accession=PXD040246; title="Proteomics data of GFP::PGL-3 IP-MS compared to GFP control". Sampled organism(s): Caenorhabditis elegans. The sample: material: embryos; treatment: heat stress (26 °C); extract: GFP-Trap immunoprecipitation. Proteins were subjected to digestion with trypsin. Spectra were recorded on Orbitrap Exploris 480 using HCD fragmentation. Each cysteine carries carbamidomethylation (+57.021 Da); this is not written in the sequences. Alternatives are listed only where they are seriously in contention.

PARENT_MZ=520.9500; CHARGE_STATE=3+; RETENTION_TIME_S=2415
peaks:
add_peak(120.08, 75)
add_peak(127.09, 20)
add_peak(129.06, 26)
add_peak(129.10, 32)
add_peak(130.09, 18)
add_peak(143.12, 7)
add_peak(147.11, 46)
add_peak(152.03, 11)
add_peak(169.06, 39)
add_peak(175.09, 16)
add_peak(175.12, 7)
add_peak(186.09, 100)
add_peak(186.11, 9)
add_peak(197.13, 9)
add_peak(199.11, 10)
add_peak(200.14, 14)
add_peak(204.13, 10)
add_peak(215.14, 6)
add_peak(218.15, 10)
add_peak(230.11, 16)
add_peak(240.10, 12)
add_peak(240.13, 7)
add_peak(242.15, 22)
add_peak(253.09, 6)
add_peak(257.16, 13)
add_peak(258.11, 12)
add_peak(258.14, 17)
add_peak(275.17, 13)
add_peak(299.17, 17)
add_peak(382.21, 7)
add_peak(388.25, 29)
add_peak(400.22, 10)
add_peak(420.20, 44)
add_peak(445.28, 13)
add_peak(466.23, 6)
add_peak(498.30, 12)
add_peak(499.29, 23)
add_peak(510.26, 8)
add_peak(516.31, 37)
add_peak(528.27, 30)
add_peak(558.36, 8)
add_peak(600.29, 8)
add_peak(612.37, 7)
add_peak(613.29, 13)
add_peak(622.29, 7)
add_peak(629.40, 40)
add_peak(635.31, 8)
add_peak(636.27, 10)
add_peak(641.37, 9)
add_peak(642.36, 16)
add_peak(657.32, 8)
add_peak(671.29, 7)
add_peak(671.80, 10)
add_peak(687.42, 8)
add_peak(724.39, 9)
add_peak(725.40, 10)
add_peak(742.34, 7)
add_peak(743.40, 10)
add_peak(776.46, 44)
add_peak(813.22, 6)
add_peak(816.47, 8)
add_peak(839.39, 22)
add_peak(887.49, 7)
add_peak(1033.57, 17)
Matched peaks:
147.11  y1 +K
275.17  y2 +Q
388.25  y3 +L
516.31  y4 +Q
629.40  y5 +L
776.46  y6 +F
1033.57  y8 +EQ
186.09  b2 +GQ
299.17  b3 +I
400.22  b4 +T
528.27  b5 +Q
657.32  b6 +E
129.10  y1-H2O
130.09  y1-NH3
257.16  y2-H2O
258.14  y2-NH3
498.30  y4-H2O
499.29  y4-NH3
612.37  y5-NH3
887.49  y7-NH3
743.40  y12-H2O++
169.06  b2-NH3
382.21  b4-H2O
510.26  b5-H2O
197.13  internal IT-H2O
215.14  internal IT
230.11  internal TQ
242.15  internal QI
120.08  imm. F
Peptide: GQITQEQFLQLQK
Reliability: secure, 99%
Runners-up: nothing close
Mods: none
Formula: C69H113N19O22
Monoisotopic mass: 1559.8308 Da
Precursor error: -1.7 ppm
Intensity explained: 64%
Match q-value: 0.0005
Measured neutral mass: 1559.828 Da
Stretches of unproven order: G1-Q2